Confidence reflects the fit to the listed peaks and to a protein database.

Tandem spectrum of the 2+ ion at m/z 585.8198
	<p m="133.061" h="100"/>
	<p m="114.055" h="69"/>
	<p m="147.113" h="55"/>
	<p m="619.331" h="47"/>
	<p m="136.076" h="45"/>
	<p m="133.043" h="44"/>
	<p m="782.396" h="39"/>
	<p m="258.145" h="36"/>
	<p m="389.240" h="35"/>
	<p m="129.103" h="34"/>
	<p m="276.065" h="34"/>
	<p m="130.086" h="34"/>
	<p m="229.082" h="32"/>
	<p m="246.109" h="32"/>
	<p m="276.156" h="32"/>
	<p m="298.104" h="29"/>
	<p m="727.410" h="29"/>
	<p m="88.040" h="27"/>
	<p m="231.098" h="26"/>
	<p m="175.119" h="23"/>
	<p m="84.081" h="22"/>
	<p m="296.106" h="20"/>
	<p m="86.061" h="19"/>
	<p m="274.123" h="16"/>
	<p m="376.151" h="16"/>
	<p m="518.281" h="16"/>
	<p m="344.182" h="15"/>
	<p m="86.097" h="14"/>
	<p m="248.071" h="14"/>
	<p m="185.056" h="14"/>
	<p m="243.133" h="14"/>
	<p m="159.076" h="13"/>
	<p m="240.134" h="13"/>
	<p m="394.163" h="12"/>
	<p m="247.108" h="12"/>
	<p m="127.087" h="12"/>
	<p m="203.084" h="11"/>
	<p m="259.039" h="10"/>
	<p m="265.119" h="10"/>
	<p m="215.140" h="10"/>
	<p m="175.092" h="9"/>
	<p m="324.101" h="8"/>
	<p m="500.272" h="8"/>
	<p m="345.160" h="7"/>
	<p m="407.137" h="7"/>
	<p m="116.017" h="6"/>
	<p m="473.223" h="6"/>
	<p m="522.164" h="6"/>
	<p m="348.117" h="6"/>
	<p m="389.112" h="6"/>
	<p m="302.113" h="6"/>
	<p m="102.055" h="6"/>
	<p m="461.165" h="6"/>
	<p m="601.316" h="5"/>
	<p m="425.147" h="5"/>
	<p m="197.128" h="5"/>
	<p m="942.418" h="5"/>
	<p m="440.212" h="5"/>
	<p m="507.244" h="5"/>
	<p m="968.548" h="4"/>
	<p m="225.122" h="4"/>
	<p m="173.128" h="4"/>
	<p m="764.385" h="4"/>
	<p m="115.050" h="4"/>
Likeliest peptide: AMAAVPQDVIR (0.75) or PNLNITEEIK (0.05)
Measured neutral mass: 1169.625 Da
What each peak is, assuming the first:
* 175.119 = y1
* 727.410 = y6
* 968.548 = y9
* 203.084 = b2
* 274.123 = b3
* 345.160 = b4
* 175.092 = a2
* 86.097 = immonium L/I
* 88.040 = immonium D

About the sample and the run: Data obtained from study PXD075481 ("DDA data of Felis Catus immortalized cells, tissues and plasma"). Taxonomy: Felis catus. Experimental condition: material: brain tissue; health: healthy. Peptides were generated by digestion with trypsin. Measured on Q Exactive HF (HCD).